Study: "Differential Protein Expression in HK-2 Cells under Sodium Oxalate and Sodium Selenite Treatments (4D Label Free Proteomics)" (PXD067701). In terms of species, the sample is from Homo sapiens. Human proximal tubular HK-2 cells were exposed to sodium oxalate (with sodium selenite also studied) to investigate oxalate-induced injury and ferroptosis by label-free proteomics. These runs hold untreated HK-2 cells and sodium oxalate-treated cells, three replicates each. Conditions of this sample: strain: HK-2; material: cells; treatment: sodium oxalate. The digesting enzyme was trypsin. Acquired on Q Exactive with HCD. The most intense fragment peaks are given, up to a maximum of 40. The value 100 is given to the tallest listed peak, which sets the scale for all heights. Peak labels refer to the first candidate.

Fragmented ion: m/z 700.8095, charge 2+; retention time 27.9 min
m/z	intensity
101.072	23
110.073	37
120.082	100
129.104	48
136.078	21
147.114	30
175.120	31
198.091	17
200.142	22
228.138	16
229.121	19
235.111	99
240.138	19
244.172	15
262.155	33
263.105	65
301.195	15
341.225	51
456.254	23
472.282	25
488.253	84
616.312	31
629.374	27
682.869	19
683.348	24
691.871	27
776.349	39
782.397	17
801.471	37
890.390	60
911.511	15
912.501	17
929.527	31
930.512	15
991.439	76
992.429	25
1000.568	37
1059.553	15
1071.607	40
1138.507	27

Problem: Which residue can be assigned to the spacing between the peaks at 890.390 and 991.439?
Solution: The step is 101.049; threonine (T) has residue mass 101.048 and matches it.

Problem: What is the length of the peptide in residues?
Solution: The peptide is 11 residues long.

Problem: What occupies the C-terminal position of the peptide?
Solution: Arginine, R.

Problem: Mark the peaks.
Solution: 175.120 -> y1; 262.155 -> y2; 488.253 -> y4; 616.312 -> y5; 776.349 -> y6; 890.390 -> y7; 991.439 -> y8; 1138.507 -> y9; 263.105 -> b2; 235.111 -> a2; 101.072 -> imm Q; 120.082 -> imm F

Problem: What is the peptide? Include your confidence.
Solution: DFFTNC(+57.02)QPESR
Match confidence: near certain, 99%

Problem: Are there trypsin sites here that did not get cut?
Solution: None present.

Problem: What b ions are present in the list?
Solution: b2.

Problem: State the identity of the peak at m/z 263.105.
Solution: The peak at m/z 263.105 is the ion b2, which here means the first 2 residues (DF), charge 1+.

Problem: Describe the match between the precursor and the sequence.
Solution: theoretical_mz=700.7986; error=+15.5 ppm.